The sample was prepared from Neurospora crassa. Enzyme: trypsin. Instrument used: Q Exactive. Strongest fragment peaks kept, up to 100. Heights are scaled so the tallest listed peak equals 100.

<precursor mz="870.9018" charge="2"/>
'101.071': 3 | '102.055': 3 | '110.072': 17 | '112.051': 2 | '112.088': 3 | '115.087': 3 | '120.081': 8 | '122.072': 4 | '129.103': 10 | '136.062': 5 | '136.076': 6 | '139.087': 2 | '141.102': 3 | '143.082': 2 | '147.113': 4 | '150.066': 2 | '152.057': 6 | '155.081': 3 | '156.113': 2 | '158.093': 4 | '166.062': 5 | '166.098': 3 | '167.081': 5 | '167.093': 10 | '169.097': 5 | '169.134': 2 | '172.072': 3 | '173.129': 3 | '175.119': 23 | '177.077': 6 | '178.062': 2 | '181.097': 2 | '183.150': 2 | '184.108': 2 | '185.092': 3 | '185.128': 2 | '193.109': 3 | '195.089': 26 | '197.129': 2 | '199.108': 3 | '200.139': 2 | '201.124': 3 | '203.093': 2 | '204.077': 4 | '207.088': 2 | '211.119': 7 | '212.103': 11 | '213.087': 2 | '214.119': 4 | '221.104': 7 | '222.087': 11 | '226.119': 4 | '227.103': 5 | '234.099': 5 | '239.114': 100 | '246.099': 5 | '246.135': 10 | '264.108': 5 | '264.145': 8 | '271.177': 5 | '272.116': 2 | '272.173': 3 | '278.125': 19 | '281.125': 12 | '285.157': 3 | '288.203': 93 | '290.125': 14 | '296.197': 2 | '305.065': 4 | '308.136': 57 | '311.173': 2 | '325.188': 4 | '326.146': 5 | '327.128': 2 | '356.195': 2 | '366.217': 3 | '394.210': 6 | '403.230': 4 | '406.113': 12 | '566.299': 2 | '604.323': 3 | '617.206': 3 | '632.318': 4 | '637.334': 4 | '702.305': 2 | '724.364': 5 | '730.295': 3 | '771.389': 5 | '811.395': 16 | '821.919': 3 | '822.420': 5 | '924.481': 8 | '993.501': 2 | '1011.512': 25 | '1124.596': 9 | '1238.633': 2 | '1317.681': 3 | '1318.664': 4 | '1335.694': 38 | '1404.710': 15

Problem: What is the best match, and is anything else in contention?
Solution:
1. THS[+79.9663]PNISISSAYDLR | 0.99

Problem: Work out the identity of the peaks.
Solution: imm H (110.07), imm R-NH3 (112.09), imm Y (136.08), y1-NH3 (158.09), IS-CO internal (173.13), y1 (175.12), PN-CO internal (184.11), IS internal (201.12), a2 (211.12), PN internal (212.10), b2-H2O (221.10), b2 (239.11), y2-NH3 (271.18), y2 (288.20), HS[+79.9663] internal (305.07), b3-H3PO4 (308.14), PNI internal (325.19), y3 (403.23), b3 (406.11), y4 (566.30), b5 (617.21), b6-H3PO4 (632.32), y5 (637.33), y6 (724.36), b6 (730.30), y14-H3PO4²⁺ (771.39), y7 (811.40), p-H3PO4²⁺ (821.92), p-H3PO4²⁺ 13C (822.42), y8 (924.48), y9-H2O (993.50), y9 (1011.51), y10 (1124.60), y11 (1238.63), y12-H2O (1317.68), y12-NH3 (1318.66), y12 (1335.69), y13-H3PO4 (1404.71)

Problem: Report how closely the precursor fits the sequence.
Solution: Calculated m/z: 870.9013; error: +0.6 ppm.

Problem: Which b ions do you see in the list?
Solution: b2, b3, b5 and b6.